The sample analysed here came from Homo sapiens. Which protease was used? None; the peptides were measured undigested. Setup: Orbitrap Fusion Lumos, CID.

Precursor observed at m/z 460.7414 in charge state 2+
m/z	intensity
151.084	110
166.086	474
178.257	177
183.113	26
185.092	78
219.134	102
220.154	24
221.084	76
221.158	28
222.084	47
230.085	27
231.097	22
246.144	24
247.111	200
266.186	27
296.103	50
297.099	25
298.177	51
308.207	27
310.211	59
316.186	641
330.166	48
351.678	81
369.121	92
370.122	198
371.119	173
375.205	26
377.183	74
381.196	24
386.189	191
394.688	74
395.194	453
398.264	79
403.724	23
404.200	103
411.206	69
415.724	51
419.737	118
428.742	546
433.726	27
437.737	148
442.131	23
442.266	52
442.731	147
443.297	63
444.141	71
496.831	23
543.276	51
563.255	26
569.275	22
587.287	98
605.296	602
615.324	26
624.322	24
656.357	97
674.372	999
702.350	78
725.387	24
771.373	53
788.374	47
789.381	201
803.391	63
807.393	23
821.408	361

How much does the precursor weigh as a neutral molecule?
Neutral mass: 919.468 Da; formula: (m/z − 1.00728) × 2.

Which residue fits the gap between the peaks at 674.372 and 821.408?
The difference is 147.036, which corresponds to methionine (M) with oxidation, residue mass 147.035.

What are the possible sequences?
VM[Oxidation]KTEPSI, probability 0.99

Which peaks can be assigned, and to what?
219.134 → y2
316.186 → y3
674.372 → y6
821.408 → y7
411.206 → y7++
247.111 → b2
375.205 → b3
605.296 → b5
702.350 → b6
351.678 → b6++
789.381 → b7
395.194 → b7++
298.177 → y3-H2O
656.357 → y6-H2O
803.391 → y7-H2O
183.113 → b2-CH4SO
587.287 → b5-H2O
725.387 → b7-CH4SO
771.373 → b7-H2O
386.189 → b7-H2O++
428.742 → precursor-CH4SO++
185.092 → PS internal
231.097 → TE internal
377.183 → M[Oxidation]KT internal

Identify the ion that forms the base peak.
At m/z 674.372 the ion is y6, which denotes the last 6 residues (KTEPSI), charge 1+.

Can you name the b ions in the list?
b2, b3, b5, b6 and b7.